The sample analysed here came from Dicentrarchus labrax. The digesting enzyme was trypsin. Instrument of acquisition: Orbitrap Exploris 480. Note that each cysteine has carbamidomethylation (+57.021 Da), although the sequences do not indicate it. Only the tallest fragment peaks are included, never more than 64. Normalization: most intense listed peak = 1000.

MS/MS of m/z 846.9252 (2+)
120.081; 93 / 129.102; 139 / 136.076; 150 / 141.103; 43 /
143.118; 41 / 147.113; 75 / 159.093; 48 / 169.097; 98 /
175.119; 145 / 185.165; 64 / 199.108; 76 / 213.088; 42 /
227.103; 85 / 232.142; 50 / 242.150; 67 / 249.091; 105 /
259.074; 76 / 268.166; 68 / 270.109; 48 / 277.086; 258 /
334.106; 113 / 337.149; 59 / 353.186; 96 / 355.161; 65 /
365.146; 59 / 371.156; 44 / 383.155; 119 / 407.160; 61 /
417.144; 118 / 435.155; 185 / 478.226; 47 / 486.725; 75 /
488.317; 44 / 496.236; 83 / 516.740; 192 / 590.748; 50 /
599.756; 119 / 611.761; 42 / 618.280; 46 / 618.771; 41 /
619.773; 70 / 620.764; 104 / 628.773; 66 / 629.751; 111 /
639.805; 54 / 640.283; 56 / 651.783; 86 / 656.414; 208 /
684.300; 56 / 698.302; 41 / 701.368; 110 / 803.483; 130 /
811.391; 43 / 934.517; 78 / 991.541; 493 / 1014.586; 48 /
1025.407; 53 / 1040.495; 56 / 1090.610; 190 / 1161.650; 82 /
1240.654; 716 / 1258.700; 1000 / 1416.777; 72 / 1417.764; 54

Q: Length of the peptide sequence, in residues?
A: Its length is 16 residues.

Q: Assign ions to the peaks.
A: [(120.08, "imm. F"), (141.10, "internal PA-CO"), (169.10, "internal PA"), (175.12, "y1"), (199.11, "internal TP"), (213.09, "b2-CH4SO"), (232.14, "y2"), (249.09, "a2"), (259.07, "b2-H2O"), (268.17, "internal PAV"), (270.11, "b3-CH4SO"), (277.09, "b2"), (334.11, "b3"), (371.16, "b4-CH4SO"), (407.16, "a4"), (417.14, "b4-H2O"), (435.16, "b4"), (656.41, "y6"), (684.30, "b7-H2O"), (803.48, "y7"), (934.52, "y8"), (991.54, "y9"), (1090.61, "y10"), (1161.65, "y11"), (1258.70, "y12"), (1416.78, "y14")]

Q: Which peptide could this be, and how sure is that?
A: M[Oxidation]EGTPAVGMFPLTLGR, probability 0.99

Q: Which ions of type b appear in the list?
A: b2, b3 and b4.

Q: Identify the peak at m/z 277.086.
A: That peak, m/z 277.086, is b2: the first 2 residues (ME), charge 1+.

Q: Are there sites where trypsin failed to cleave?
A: No missed sites.